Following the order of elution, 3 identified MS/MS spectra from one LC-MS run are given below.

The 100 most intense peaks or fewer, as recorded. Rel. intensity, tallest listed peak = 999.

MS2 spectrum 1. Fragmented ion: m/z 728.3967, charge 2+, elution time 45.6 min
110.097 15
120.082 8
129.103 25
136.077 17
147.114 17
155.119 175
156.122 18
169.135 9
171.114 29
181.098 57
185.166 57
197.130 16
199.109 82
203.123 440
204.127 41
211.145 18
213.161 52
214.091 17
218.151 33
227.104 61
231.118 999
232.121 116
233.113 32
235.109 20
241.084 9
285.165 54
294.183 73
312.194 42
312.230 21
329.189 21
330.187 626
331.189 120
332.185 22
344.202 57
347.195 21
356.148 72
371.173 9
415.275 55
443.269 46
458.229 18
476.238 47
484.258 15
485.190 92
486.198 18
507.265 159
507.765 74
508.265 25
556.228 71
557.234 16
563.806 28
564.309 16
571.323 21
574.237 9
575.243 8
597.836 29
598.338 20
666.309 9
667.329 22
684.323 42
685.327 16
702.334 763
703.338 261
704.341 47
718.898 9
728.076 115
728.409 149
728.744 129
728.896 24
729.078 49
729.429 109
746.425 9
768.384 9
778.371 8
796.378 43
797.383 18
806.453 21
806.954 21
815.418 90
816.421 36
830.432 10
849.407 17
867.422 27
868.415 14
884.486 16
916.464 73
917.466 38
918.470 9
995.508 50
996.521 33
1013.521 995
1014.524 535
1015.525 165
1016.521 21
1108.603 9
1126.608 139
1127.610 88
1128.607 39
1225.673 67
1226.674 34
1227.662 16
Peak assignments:
231.12 b2+
1013.52 y9+
702.33 y6+
330.19 b3+
1014.52 y9+ iso1
203.12 a2+
703.34 y6+ iso1
1015.53 y9+ iso2
507.27 y9++
1126.61 y10+
331.19 b3+ iso1
232.12 b2+ iso1
485.19 internal PEEE
815.42 y7+
1127.61 y10+ iso1
199.11 internal PT
507.77 y9++ iso1
916.46 y8+
294.18 internal LPT-H2O
356.15 internal PEE
556.23 internal PEEEA
1225.67 y11+
227.10 internal PE
181.10 internal PT-H2O
344.20 internal MVL
185.17 internal VL-CO
415.28 a4+
213.16 internal VL
995.51 y9-H2O+
476.24 y4+
704.34 y6+ iso2
443.27 b4+
312.19 internal LPT
684.32 y6-H2O+
204.13 a2+ iso1
1128.61 y10+ iso2
917.47 y8+ iso1
816.42 y7+ iso1
1226.67 y11+ iso1
218.15 y2+
171.11 internal PT-CO
563.81 y10++
129.10 y1-H2O+
508.27 y9++ iso2
667.33 internal PTIPEE
1016.52 y9+ iso3
347.20 y3+
458.23 y4-H2O+
486.20 internal PEEE iso1
211.15 internal LP
147.11 y1+
557.23 internal PEEEA iso1
564.31 y10++ iso1
685.33 y6-H2O+ iso1
918.47 y8+ iso2
1108.60 y10-H2O+
Call: VMVLPTIPEEEAK
Confidence: 0.99
Other possibilities: n/a

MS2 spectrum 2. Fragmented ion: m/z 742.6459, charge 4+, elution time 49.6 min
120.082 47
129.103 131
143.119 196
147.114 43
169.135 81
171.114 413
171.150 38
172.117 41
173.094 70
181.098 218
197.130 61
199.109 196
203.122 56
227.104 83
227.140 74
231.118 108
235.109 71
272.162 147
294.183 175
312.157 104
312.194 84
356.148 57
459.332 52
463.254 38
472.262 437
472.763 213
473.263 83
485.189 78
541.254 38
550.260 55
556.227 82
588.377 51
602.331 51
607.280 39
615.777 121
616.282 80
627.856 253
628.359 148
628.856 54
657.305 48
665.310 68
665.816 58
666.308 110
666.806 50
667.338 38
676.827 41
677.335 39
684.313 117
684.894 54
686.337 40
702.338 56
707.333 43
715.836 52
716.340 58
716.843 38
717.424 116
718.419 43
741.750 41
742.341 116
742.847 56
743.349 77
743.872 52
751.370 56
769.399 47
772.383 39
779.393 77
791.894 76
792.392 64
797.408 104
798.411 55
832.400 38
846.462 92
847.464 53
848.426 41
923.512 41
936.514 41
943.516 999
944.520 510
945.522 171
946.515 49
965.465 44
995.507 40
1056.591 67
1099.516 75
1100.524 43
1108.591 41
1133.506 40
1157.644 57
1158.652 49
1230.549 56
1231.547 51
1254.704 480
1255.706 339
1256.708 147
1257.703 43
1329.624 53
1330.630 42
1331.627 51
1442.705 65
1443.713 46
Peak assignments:
943.52 y8+
944.52 y8+ iso1
1254.70 y11+
472.26 y8++
171.11 b2+
1255.71 y11+ iso1
627.86 y11++
181.10 internal TP-H2O
472.76 y8++ iso1
199.11 internal TP
143.12 a2+
294.18 internal LPT-H2O
945.52 y8+ iso2
628.36 y11++ iso1
1256.71 y11+ iso2
272.16 b3+
717.42 y6+
231.12 internal VM
312.16 internal PVD
846.46 y7+
312.19 internal LPT
227.10 internal PE
473.26 y8++ iso2
556.23 internal PEEEA
169.14 internal PV-CO
485.19 internal PEEE
791.89 b15-H2O++
173.09 internal AT
1056.59 y9+
792.39 b15-H2O++ iso1
197.13 internal PV
1157.64 y10+
356.15 internal PEE
203.12 internal VM-CO
628.86 y11++ iso2
847.46 y7+ iso1
459.33 y4+
588.38 y5+
1158.65 y10+ iso1
769.40 b7+
1257.70 y11+ iso3
848.43 b16-H2O++
172.12 b2+ iso1
676.83 b13-H2O++
463.25 y8-H2O++
667.34 internal PTIPEE
Call: VATPVDWKDGDSVMVLPTIPEEEAKKL
Confidence: 0.99
Other possibilities: n/a

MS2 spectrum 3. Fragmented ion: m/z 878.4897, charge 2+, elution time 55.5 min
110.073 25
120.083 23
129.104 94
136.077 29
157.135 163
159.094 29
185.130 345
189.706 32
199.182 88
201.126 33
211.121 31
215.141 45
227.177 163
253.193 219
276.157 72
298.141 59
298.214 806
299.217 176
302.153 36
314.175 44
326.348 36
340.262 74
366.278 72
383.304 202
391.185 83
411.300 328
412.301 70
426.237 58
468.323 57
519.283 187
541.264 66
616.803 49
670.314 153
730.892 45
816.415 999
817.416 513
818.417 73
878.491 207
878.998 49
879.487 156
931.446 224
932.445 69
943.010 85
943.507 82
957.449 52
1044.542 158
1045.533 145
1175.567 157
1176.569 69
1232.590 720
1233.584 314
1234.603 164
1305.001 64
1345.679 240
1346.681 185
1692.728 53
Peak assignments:
816.42 y7+
298.21 b3+
1232.59 y11+
817.42 y7+ iso1
185.13 b2+
411.30 b4+
1233.58 y11+ iso1
1345.68 y12+
931.45 y8+
878.49 prec++
383.30 a4+
519.28 y4+
1346.68 y12+ iso1
299.22 b3+ iso1
157.14 a2+
227.18 internal IL
1175.57 y10+
129.10 y1-H2O+
199.18 internal IL-CO
391.19 y3+
340.26 internal ILL
818.42 y7+ iso2
276.16 y2+
412.30 b4+ iso1
932.45 y8+ iso1
1176.57 y10+ iso1
541.26 internal PAEKD
298.14 internal PAE
426.24 internal PAEK
616.80 y11++
879.00 prec++ iso1
302.15 internal LGM
Call: LAILLGMLDPAEKDEK
Confidence: 0.99
Other possibilities: n/a

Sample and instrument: Species: Homo sapiens. Spectra were acquired by HCD fragmentation.